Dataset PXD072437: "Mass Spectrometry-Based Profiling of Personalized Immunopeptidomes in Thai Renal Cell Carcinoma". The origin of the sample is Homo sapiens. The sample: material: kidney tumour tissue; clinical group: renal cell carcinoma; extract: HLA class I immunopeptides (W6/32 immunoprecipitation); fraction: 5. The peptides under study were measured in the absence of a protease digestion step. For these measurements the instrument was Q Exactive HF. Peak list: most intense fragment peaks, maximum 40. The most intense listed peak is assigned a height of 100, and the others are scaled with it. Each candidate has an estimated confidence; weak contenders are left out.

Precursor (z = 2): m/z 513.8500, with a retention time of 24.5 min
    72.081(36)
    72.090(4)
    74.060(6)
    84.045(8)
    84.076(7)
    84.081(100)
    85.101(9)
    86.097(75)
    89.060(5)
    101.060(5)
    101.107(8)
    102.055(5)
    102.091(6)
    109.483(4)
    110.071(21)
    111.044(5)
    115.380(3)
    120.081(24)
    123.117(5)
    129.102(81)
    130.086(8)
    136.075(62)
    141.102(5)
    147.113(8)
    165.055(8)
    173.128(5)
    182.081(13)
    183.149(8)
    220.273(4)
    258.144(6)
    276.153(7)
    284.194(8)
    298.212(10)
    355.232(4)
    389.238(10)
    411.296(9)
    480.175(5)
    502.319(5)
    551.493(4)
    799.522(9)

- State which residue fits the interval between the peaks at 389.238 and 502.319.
  gap=113.081; residue=leucine or isoleucine (L/I); residue mass=113.084

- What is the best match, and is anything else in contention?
  KVALLLLEK [0.99]

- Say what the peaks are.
  72.081 = imm(V) | 84.045 = imm(E-H2O) | 84.081 = imm(K-NH3) | 86.097 = imm(L/I) | 101.107 = a1 | 102.055 = imm(E) | 129.102 = y1-H2O | 130.086 = y1-NH3 | 147.113 = y1 | 258.144 = y2-H2O | 276.153 = y2 | 284.194 = internal-VAL | 298.212 = internal-ALL | 389.238 = y3 | 411.296 = internal-ALLL | 502.319 = y4 | 799.522 = y7

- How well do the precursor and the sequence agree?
  Calculated m/z 513.8497 implies an error of +0.6 ppm.